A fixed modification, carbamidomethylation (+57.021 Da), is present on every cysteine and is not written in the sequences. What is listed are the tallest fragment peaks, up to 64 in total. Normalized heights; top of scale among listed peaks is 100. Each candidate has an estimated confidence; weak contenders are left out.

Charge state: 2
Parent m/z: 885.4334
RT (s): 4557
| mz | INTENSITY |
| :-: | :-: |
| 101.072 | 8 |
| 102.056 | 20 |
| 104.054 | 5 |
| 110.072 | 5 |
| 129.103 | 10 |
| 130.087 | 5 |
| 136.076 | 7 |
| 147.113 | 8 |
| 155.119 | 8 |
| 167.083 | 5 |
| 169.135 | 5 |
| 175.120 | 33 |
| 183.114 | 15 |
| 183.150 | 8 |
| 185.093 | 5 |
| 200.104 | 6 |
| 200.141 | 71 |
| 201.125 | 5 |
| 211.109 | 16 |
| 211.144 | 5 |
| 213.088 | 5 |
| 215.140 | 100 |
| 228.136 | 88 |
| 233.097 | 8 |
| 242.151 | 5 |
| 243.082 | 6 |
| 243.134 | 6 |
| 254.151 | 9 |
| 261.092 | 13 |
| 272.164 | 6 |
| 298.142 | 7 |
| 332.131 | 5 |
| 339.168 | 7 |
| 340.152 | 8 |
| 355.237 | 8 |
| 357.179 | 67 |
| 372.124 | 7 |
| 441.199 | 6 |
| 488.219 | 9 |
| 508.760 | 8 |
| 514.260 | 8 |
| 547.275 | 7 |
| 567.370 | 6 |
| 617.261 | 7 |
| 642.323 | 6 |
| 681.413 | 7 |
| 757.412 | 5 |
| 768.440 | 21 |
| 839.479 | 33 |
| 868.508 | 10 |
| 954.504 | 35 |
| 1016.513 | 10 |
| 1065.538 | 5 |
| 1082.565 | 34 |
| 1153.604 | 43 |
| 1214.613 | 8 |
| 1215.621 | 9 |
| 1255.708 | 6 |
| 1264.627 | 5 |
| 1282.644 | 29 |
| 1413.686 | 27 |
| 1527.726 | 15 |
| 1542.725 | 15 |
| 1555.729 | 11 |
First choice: NLEMEAQDASNRPVPV (confidence 99%)
Modified residues: none | Formula: C73H120N22O27S | Precursor error: +6.1 ppm | Bonds covered: 11 of 15 | Source protein: Protein FMP42 (CAALFM_CR04760CA, Q59MZ6) | Location: 546-561 | Protein's organism: Candida albicans | Observed mass: 1768.852 Da
Interpreted peaks: y2 = 215.14; b2 = 228.14; a2 = 200.14; b3 = 357.18; y11 = 1153.60; y9 = 954.50; y10 = 1082.57; y8 = 839.48; y12 = 1282.64; y13 = 1413.69; y7 = 768.44; Imm-E = 102.06; b2-NH3 = 211.11; a14 = 1527.73; y14 = 1542.73; internal EM = 261.09; b14 = 1555.73; b4 = 488.22; b3-NH3 = 340.15; Imm-Q = 101.07; internal EM-CO = 233.10; y6 = 681.41; b3-H2O = 339.17; b5 = 617.26; y5 = 567.37; internal LE = 243.13; internal AQ = 200.10; internal EM-H2O = 243.08; y10-NH3 = 1065.54; internal MEA = 332.13; y12-H2O = 1264.63; Imm-M = 104.05

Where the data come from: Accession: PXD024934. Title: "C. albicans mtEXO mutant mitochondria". Material from Candida albicans was analysed. Recorded for this sample: material: isolated mitochondria; extract: FASP trypsin digest. Digestion was done with trypsin. Instrument and fragmentation method: LTQ Orbitrap Elite, HCD.